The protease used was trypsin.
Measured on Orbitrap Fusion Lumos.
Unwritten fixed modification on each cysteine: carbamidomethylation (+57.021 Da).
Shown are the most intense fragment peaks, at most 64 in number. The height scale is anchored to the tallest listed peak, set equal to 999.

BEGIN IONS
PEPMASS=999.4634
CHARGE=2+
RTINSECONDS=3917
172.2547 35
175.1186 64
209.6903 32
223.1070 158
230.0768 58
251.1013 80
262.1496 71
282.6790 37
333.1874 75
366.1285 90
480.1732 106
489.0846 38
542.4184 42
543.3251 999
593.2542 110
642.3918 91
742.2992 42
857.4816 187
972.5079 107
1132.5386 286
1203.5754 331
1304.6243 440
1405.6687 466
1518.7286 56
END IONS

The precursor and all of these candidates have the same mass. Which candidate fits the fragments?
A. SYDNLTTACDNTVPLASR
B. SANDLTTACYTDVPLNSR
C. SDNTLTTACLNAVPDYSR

The peptide is SYDNLTTACDNTVPLASR (A). In terms of matched b and y ions, the counts are 15 for A, 2 for B and 2 for C.

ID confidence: 0.99
Assignments: y_1 at 175.1186; a_2 at 223.1070; internal DN at 230.0768; b_2 at 251.1013; y_2 at 262.1496; y_3 at 333.1874; b_3 at 366.1285; b_4 at 480.1732; y_5 at 543.3251; b_5 at 593.2542; y_6 at 642.3918; y_8 at 857.4816; y_9 at 972.5079; y_10 at 1132.5386; y_11 at 1203.5754; y_12 at 1304.6243; y_13 at 1405.6687